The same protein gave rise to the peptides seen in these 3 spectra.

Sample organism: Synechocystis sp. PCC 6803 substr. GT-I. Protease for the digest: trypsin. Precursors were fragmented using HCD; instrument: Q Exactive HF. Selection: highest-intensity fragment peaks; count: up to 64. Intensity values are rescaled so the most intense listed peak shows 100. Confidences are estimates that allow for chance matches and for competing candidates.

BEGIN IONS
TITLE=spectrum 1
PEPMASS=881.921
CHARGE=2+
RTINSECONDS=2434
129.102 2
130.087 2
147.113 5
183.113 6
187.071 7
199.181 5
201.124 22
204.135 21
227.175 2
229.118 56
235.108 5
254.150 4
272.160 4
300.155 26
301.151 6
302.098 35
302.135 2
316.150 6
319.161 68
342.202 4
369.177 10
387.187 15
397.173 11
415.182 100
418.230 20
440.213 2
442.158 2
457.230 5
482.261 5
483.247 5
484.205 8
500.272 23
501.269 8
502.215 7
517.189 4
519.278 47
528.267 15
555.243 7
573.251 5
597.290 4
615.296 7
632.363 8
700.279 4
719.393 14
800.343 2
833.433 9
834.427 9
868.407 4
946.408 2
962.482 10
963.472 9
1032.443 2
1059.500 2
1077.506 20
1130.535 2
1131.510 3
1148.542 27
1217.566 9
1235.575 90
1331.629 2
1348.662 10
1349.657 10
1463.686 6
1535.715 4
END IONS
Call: LDADISADENSITVN[Deamidated]GK (99%)
Annotated peaks:
y1: 147.113
y2: 204.135
y3: 319.161
y4: 418.230
y5: 519.278
y6: 632.363
y7: 719.393
y8: 833.433
y9: 962.482
y10: 1077.506
y11: 1148.542
y12: 1235.575
y13: 1348.662
y14: 1463.686
b2: 229.118
b3: 300.155
b4: 415.182
b5: 528.267
b6: 615.296
y1-H2O: 129.102
y1-NH3: 130.087
y3-H2O: 301.151
y3-NH3: 302.135
y5-H2O: 501.269
y10-H2O: 1059.500
y11-H2O: 1130.535
y11-NH3: 1131.510
y12-H2O: 1217.566
y13-NH3: 1331.629
b4-H2O: 397.173
b6-H2O: 597.290
a2: 201.124
a3: 272.160
a4: 387.187
a5: 500.272
DA internal: 187.071
DAD internal: 302.098
DIS internal: 316.150
y13 isotope: 1349.657

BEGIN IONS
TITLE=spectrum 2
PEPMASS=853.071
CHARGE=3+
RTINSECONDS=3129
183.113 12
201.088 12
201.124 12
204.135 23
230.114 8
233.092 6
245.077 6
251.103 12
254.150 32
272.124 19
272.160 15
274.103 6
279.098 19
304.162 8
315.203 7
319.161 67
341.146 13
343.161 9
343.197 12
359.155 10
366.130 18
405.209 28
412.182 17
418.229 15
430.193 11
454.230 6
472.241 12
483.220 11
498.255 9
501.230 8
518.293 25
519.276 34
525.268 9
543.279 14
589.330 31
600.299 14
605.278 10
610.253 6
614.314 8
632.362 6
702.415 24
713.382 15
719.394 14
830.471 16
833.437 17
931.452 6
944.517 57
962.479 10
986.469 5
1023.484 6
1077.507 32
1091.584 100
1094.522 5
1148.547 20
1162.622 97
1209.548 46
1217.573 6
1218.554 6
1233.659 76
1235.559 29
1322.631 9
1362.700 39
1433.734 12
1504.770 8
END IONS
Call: YDSMLGKLDADISADENSITVN[Deamidated]GK (99%)
Annotated peaks:
y2: 204.135
y3: 319.161
y4: 418.229
y5: 519.276
y6: 632.362
y7: 719.394
y8: 833.437
y9: 962.479
y10: 1077.507
y11: 1148.547
b2: 279.098
b3: 366.130
b5: 610.253
b9: 1023.484
b10: 1094.522
b11: 1209.548
b11++: 605.278
b12: 1322.631
y12-H2O: 1217.573
y12-NH3: 1218.554
a2: 251.103
ISA-H2O internal: 254.150
VN[Deamidated]G internal: 272.124
ISA internal: 272.160
SAD internal: 274.103

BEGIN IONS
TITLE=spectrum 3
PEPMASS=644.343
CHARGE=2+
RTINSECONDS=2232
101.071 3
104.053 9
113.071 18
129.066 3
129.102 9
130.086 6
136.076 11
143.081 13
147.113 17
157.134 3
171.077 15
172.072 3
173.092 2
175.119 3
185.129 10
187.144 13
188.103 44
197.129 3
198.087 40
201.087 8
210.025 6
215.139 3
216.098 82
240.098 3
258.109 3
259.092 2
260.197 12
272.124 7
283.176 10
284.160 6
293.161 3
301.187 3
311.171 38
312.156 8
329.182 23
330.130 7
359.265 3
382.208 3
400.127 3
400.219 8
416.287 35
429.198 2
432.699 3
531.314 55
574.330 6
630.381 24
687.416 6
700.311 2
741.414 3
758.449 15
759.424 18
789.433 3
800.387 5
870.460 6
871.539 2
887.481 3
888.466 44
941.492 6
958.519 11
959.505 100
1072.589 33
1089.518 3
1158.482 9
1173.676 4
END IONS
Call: NTIAEQ[Deamidated]VN[Deamidated]GVLK (99%)
Annotated peaks:
y1: 147.113
y2: 260.197
y3: 359.265
y4: 416.287
y5: 531.314
y6: 630.381
y7: 759.424
y8: 888.466
y9: 959.505
y10: 1072.589
b2: 216.098
b3: 329.182
b4: 400.219
y1-H2O: 129.102
y1-NH3: 130.086
y8-H2O: 870.460
y9-H2O: 941.492
b2-H2O: 198.087
b3-H2O: 311.171
b3-NH3: 312.156
b4-H2O: 382.208
a2: 188.103
a3: 301.187
IA-CO internal: 157.134
AE-CO internal: 173.092
IA internal: 185.129
TI-CO internal: 187.144
TI-H2O internal: 197.129
AE internal: 201.087
TI internal: 215.139
EQ[Deamidated] internal: 259.092
VN[Deamidated]G internal: 272.124
AEQ[Deamidated] internal: 330.130
AEQ[Deamidated]V internal: 429.198

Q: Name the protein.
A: Glyceraldehyde-3-phosphate dehydrogenase 2 (gap2, P80505).

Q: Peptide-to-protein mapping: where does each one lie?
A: YDSMLGKLDADISADENSITVNGK (48-71), LDADISADENSITVNGK (55-71), NTIAEQVNGVLK (253-264).

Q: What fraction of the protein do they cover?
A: 36 of 337 residues covered (11%).